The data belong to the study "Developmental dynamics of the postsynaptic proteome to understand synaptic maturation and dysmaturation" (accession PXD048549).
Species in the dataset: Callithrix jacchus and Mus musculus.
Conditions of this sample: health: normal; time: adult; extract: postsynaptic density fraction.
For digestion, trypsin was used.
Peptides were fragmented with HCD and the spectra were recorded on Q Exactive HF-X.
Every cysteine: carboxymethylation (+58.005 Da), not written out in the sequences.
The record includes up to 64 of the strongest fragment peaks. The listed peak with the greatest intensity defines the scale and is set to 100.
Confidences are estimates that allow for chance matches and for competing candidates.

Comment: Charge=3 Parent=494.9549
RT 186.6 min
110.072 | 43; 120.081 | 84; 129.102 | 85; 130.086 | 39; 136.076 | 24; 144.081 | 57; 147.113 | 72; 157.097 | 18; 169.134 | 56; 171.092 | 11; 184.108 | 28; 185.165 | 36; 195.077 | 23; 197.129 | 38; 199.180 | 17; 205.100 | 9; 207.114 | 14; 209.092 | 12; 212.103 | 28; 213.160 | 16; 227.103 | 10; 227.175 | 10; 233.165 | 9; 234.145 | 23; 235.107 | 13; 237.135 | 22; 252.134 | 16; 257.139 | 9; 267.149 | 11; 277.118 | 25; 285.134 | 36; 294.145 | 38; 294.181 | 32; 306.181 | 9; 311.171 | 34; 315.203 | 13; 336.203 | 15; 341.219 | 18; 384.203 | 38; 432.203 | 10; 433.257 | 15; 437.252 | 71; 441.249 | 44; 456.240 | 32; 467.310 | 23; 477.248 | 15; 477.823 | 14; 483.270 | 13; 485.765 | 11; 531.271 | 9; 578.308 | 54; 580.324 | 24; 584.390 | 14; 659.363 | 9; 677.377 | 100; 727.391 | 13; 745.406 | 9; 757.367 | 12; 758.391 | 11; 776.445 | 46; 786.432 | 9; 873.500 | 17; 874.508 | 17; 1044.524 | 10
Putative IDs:
1) LVILANNCPALRK (90%)
Formula: C65H115N19O18S; Mass error: +2.7 ppm; Explained intensity: 17%; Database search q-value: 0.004; Observed mass: 1481.843 Da; Order not shown by the fragments: L1-V2, A5-N7, P9-R12
Matched peaks:
ion	m/z
y1-H2O	129.102
y1-NH3	130.086
y1	147.113
a2	185.165
b2	213.160
y5	584.390
y6	745.406
y9	1044.524